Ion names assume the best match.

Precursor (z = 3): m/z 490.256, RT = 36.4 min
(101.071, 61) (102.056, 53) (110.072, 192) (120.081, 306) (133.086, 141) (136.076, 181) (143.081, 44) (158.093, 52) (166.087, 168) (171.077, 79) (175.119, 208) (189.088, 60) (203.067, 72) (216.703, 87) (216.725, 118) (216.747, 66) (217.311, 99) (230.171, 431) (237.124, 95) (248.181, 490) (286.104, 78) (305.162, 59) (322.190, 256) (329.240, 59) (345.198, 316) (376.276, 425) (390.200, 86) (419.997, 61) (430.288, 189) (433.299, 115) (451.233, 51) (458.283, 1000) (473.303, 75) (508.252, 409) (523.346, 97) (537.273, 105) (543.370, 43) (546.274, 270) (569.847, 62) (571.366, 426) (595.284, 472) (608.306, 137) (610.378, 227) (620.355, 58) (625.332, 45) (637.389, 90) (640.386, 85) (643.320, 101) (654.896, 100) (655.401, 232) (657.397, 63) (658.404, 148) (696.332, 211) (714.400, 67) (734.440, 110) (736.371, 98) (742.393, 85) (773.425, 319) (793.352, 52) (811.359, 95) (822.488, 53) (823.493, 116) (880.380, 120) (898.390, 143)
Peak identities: y(1)+ (175.119); y(2)+ (322.190); y(3)+ (451.233); y(4)+ (508.252); y(5)+ (595.284); y(6)+ (696.332); y(7)+ (811.359); y(8)+ (898.390); b(1)+ (345.198); b(2)+ (458.283); b(3)+ (571.366); b(4)+ (658.404); b(5)+ (773.425); y(1)-NH3+ (158.093); y(2)-NH3+ (305.162); y(7)-H2O+ (793.352); y(8)-H2O+ (880.380); b(4)-H2O+ (640.386); a(2)+ (430.288); a(3)+ (543.370); internal TS-H2O (171.077); internal TS (189.088); internal SD (203.067); imm. E (102.056); imm. F (120.081); tag ion (230.171)
Call: (tmt)-DIISDTSGEFR
Certainty: near certain
Theoretical neutral mass: 1467.7408 Da | Intensity explained: 54% | Cleavages seen: 10 of 10 | Source protein: Annexin A2 (Anxa2, Q07936) | Residues: 158-168 | Neutral mass: 1467.746 Da

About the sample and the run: The sample was taken from Rattus norvegicus. Conditions of this sample: material: adenohypophysis; multiplexed conditions: negative control and GnRH (gonadorelin) treated. Proteins were proteolysed with trypsin. Acquisition details: instrument Q Exactive HF, fragmentation HCD.